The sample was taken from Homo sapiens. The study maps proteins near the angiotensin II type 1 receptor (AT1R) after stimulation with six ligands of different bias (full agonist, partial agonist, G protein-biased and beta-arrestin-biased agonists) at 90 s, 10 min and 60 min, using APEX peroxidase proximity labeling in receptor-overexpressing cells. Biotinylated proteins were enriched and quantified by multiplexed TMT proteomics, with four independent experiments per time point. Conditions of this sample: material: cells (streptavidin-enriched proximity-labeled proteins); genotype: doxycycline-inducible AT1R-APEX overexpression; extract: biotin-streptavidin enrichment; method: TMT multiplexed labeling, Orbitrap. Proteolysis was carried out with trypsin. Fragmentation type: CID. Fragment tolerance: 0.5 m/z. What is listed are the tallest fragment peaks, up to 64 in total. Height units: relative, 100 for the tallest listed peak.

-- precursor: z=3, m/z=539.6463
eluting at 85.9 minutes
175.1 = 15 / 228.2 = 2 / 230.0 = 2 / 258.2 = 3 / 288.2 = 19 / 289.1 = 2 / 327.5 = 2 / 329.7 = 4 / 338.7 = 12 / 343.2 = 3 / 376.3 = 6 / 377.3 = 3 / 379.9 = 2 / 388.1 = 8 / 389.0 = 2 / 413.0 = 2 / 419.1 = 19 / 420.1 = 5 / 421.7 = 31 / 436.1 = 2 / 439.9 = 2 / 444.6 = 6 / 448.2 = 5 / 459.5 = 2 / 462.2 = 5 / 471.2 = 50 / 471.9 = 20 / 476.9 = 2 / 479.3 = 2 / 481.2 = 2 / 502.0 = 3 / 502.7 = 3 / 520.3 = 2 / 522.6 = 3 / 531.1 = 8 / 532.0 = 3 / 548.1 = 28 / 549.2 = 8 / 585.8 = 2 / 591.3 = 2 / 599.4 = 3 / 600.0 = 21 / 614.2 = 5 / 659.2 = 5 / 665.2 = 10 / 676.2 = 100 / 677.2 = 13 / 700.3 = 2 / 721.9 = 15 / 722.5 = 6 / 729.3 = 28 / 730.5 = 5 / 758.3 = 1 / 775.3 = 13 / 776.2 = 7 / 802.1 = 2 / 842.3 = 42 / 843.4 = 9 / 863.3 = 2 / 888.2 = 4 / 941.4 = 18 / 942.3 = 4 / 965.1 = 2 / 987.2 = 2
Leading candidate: [TMT6plex]-ITGLDLVQEMIR [0.99]
Intensity explained: 82%
Taxon: Homo sapiens
Observed mass: 1615.917 Da
Stretches of unproven order: T2-L4
Peak identities: 175.1 -> y1 +R; 288.2 -> y2 +I; 419.1 -> y3 +M; 548.1 -> y4 +E; 676.2 -> y5 +Q; 338.7 -> y5^2; 775.3 -> y6 +V; 388.1 -> y6^2; 444.6 -> y7^2 +L; 343.2 -> b1 +[TMT6plex]-I; 614.2 -> b4 +TGL; 729.3 -> b5 +D; 842.3 -> b6 +L; 421.7 -> b6^2; 941.4 -> b7 +V; 471.2 -> b7^2; 600.0 -> b9^2 +QE; 665.2 -> b10^2 +M; 721.9 -> b11^2 +I; 531.1 -> y4-NH3; 420.1 -> y3 13C; 532.0 -> y4-NH3 13C; 549.2 -> y4 13C; 677.2 -> y5 13C; 730.5 -> b5 13C; 776.2 -> y6 13C; 843.4 -> b6 13C; 942.3 -> b7 13C